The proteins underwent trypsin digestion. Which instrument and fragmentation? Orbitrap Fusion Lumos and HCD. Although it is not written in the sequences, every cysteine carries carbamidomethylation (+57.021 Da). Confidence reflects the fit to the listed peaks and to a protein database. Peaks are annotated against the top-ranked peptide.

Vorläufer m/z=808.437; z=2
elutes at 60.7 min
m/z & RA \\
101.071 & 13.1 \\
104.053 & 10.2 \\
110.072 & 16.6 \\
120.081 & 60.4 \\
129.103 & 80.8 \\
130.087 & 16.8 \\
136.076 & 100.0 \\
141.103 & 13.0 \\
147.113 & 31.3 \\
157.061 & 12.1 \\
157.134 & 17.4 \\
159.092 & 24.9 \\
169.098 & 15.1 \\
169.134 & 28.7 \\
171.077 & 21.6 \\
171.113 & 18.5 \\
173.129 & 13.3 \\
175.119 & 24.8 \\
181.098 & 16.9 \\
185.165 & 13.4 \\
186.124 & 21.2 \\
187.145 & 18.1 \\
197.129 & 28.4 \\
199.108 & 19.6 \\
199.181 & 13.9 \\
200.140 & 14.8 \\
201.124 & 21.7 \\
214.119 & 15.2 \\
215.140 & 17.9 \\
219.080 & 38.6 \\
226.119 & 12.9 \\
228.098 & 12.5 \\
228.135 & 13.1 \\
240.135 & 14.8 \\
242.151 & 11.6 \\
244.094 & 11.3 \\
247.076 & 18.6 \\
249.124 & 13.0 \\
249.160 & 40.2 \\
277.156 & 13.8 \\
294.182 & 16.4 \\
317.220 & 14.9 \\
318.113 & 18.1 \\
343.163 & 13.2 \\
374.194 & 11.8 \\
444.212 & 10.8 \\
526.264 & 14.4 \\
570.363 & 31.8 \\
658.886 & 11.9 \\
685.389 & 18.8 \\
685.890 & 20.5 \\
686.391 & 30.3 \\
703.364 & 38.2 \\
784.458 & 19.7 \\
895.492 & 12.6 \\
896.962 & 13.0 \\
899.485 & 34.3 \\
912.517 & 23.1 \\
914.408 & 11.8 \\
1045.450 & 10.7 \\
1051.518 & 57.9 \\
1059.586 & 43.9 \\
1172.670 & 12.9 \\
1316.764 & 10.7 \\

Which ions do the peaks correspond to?
y1 (147.113), y3 (317.220), y6 (570.363), y7 (685.389), y8 (784.458), y9 (912.517), y10 (1059.586), y11 (1172.670), y13^2+ (685.890), b4 (343.163), b5 (444.212), y1-H2O (129.103), y1-NH3 (130.087), y9-NH3 (895.492), b2-H2O (157.061), b3-H2O (228.098), int(PTLFQV) (686.391), imm(Q) (101.071), imm(F) (120.081)

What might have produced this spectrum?
SSAPTLFQVN(deam)GPVGLK
Confidence: 99%

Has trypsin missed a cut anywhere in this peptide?
Count: 0.

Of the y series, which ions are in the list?
y1, y3, y6, y7, y8, y9, y10, y11 and y13.

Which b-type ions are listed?
b4 and b5.

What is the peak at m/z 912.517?
m/z: 912.517 | Ion: y9 | Description: the last 9 residues (QVNGPVGLK), charge 1+